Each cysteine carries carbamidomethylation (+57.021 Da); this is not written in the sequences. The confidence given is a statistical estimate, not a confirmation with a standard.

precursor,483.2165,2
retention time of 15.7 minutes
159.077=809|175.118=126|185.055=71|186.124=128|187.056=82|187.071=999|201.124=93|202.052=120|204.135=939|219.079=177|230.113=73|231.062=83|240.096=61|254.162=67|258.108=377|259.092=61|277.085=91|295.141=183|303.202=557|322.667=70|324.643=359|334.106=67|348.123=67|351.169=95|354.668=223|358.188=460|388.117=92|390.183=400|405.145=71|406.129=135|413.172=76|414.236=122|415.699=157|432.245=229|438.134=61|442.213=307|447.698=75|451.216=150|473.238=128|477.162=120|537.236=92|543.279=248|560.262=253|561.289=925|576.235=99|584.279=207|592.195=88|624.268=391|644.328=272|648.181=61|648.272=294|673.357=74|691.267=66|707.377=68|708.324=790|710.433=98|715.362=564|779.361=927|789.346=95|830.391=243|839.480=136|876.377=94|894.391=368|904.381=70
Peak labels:
* 187.071 = b2
* 204.135 = y2
* 779.361 = y7
* 561.289 = y5
* 159.077 = a2
* 708.324 = y6
* 715.362 = y7-CH4SO
* 303.202 = y3
* 358.188 = y7-CH4SO²⁺
* 390.183 = y7²⁺
* 258.108 = b3
* 894.391 = y8
* 644.328 = y6-CH4SO
* 543.279 = y5-H2O
* 830.391 = y8-CH4SO
* 432.245 = y4
* 354.668 = y6²⁺
* 219.079 = internal-AM(ox)
* 415.699 = y8-CH4SO²⁺
* 451.216 = precursor-CH4SO²⁺
* 406.129 = internal-M(ox)EE
* 186.124 = y2-H2O
* 414.236 = y4-H2O
* 477.162 = internal-AM(ox)EE
* 876.377 = y8-H2O
* 388.117 = internal-M(ox)EE-H2O
* 277.085 = internal-M(ox)E
* 447.698 = y8²⁺
* 230.113 = a3
* 405.145 = b4
* 322.667 = y6-CH4SO²⁺
* 334.106 = internal-DAM(ox)
* 348.123 = internal-AM(ox)E
* 240.096 = b3-H2O
* 259.092 = internal-EE
Proposed peptide: ADAM(ox)EEVGK
Probability correct: 0.99
Formula: C38H64N10O17S | Backbone bonds with an ion: 7 of 8 | Protein match: Chaperonin GroEL (groEL, O67943) | Residues: 163-171 | Neutral mass: 964.418 Da | Residues whose order the peaks leave open: G8-K9

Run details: The material is from Aquifex aeolicus. Sample details: strain: VF5; material: cells; medium: SME mineral medium with thiosulfate under H2/CO2; time: late exponential phase; extract: total protein extract (5% SDS), S-Trap digestion. Protein cleavage by trypsin. The measurements used Q Exactive as the mass spectrometer and HCD for fragmentation.